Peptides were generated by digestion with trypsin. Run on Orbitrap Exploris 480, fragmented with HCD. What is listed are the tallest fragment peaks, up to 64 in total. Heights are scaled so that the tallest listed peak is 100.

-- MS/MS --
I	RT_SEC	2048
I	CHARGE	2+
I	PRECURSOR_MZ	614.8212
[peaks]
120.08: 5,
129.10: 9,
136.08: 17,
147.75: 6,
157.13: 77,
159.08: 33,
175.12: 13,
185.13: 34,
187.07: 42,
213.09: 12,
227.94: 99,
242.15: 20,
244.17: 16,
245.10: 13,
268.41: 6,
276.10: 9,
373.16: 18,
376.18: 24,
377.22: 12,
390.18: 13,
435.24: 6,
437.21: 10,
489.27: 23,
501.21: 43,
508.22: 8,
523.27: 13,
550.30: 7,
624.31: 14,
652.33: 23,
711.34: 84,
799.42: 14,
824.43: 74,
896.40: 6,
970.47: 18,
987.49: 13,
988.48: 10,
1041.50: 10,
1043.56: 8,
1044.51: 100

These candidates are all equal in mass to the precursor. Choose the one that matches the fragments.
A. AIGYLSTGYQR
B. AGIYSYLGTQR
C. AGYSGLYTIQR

Option A.

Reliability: 0.99
Ion assignments: 175.12 (y(1)), 523.27 (y(4)), 624.31 (y(5)), 711.34 (y(6)), 824.43 (y(7)), 987.49 (y(8)), 1044.51 (y(9)), 185.13 (b(2)), 242.15 (b(3)), 970.47 (y(8)-NH3), 157.13 (a(2)), 159.08 (int TG), 136.08 (imm Y)